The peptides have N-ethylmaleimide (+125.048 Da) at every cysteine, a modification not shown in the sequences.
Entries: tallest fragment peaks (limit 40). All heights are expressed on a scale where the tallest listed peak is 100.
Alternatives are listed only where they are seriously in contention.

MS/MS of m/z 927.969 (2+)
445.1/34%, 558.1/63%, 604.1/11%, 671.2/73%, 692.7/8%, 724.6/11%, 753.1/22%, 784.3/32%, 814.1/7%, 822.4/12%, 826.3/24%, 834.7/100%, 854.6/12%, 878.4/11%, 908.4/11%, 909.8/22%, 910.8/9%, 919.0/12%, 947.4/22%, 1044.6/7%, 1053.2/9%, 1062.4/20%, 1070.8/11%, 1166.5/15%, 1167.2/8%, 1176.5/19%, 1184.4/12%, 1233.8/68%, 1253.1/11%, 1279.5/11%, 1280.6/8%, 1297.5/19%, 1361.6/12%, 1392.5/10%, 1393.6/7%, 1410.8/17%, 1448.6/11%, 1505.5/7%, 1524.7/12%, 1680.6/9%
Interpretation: VSYGSQGNDYLLLNGVR - very strong, 99%
Mods: none | Chemical formula: C81H127N23O27 | Intensity explained: 73% | Bonds covered: 14 of 16 | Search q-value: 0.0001 | Measured neutral mass: 1853.923 Da
Annotation:
445.1/34% = y4+, 558.1/63% = y5+, 604.1/11% = b6-H2O+, 671.2/73% = y6+, 692.7/8% = unknown, 724.6/11% = y13++, 753.1/22% = y14++, 784.3/32% = y7+, 814.1/7% = unknown, 822.4/12% = unknown, 826.3/24% = unknown, 834.7/100% = y15++, 854.6/12% = unknown, 878.4/11% = y16++, 908.4/11% = b9+, 909.8/22% = unknown, 910.8/9% = unknown, 919.0/12% = precursor-H2O++, 947.4/22% = y8+, 1044.6/7% = y9-H2O+, 1053.2/9% = b10-H2O+, 1062.4/20% = y9+, 1070.8/11% = unknown, 1166.5/15% = b11-H2O+, 1167.2/8% = unknown, 1176.5/19% = y10+, 1184.4/12% = b11+, 1233.8/68% = unknown, 1253.1/11% = unknown, 1279.5/11% = b12-H2O+, 1280.6/8% = b12-H2O+ M+1, 1297.5/19% = b12+, 1361.6/12% = y12+, 1392.5/10% = b13-H2O+, 1393.6/7% = unknown, 1410.8/17% = unknown, 1448.6/11% = y13+, 1505.5/7% = y14+, 1524.7/12% = b14+, 1680.6/9% = b16+

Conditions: Cleavage enzyme: trypsin. Peptides were fragmented with CID and the spectra were recorded on Orbitrap Fusion Lumos. Fragments were measured at unit resolution, so match them within 0.5 m/z.